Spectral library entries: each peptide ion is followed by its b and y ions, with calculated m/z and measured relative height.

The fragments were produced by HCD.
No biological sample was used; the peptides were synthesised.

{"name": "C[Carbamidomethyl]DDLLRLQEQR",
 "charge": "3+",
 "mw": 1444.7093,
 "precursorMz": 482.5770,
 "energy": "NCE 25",
 "mzs": [175.119, 276.065, 280.643, 303.178, 337.185, 387.184, 391.092, 415.236, 432.220, 443.726, 471.778, 504.176, 507.755, 528.320, 560.279, 572.277, 585.833, 617.260, 636.306, 643.347, 673.363, 773.361, 886.445],
 "intensities": [33, 142, 4, 100, 9, 27, 105, 236, 74, 11, 592, 26, 20, 324, 43, 18, 999, 6, 4, 590, 42, 8, 9],
 "ion": ["y1", "b2", "y4++", "y2", "y5++", "b6++", "b3", "y6++", "y3", "b7++", "y7++", "b4", "b8++", "y8++", "y4", "b9++", "y9++", "b5", "b10++", "y10++", "y5", "b6", "b7"]}

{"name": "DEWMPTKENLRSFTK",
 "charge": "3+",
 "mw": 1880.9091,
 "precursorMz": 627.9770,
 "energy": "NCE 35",
 "mzs": [147.113, 245.077, 248.160, 395.229, 431.156, 433.248, 482.261, 497.769, 561.817, 562.197, 612.341, 638.362, 660.867, 726.387, 751.446, 819.427, 865.489, 994.532, 1122.627, 1223.674, 1320.727],
 "intensities": [250, 273, 89, 15, 246, 9, 37, 29, 161, 18, 205, 43, 999, 224, 35, 44, 98, 158, 95, 59, 50],
 "ion": ["y1", "b2", "y2", "y3", "b3", "y7++", "y4", "y8++", "y9++", "b4", "y10++", "y5", "y11++", "y12++", "y6", "y13++", "y7", "y8", "y9", "y10", "y11"]}

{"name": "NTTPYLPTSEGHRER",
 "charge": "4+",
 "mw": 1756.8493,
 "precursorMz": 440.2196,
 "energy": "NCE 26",
 "mzs": [175.119, 216.098, 299.164, 304.162, 317.146, 327.675, 356.844, 392.196, 394.539, 414.198, 435.712, 481.244, 486.236, 514.927, 534.763, 577.262, 591.305, 654.343, 672.836, 690.346, 721.363, 783.386],
 "intensities": [24, 76, 2, 2, 32, 24, 252, 7, 3, 16, 77, 28, 156, 10, 999, 82, 36, 16, 20, 4, 9, 2],
 "ion": ["y1", "b2", "y4++", "y2", "b3", "y5++", "y9+++", "y6++", "y10+++", "b4", "y7++", "y12+++", "y8++", "y13+++", "y9++", "b5", "y10++", "y5", "y11++", "b6", "y12++", "y6"]}

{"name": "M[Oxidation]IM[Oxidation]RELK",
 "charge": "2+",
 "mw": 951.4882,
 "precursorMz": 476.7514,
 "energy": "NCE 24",
 "mzs": [147.113, 260.197, 347.157, 692.376, 693.306, 806.390],
 "intensities": [835, 956, 157, 235, 999, 723],
 "ion": ["y1", "y2", "b5++", "y5", "b5", "b6"]}

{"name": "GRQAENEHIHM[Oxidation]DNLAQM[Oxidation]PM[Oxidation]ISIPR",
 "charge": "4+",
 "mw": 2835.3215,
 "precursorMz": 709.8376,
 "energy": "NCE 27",
 "mzs": [175.119, 272.172, 385.256, 415.234, 461.710, 472.288, 488.751, 516.892, 518.252, 552.781, 554.586, 578.266, 585.372, 586.781, 620.952, 660.299, 669.964, 717.813, 732.407, 751.326, 774.834, 829.460, 831.376, 832.387, 866.895, 922.413, 930.924, 976.495, 1004.442, 1035.497, 1104.554],
 "intensities": [35, 182, 47, 999, 41, 238, 140, 234, 43, 24, 302, 245, 155, 74, 372, 33, 518, 43, 54, 37, 231, 996, 289, 77, 529, 79, 411, 100, 320, 60, 34],
 "ion": ["y1", "y2", "y3", "y7++", "b8++", "y4", "y8++", "b13+++", "b9++", "y9++", "b14+++", "b15+++", "y5", "b10++", "b16+++", "b11++", "b17+++", "b12++", "y6", "b19+++", "b13++", "y7", "b14++", "y21+++", "b15++", "b8", "b16++", "y8", "b17++", "b9", "y9"]}

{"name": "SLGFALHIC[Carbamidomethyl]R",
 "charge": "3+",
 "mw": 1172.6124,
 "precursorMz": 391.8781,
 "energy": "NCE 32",
 "mzs": [175.119, 201.123, 293.150, 335.150, 349.692, 385.211, 448.234, 458.745, 487.255, 585.293, 698.377, 769.414],
 "intensities": [366, 234, 763, 269, 260, 150, 582, 113, 354, 999, 454, 535],
 "ion": ["y1", "b2", "y4++", "y2", "y5++", "y6++", "y3", "y7++", "y8++", "y4", "y5", "y6"]}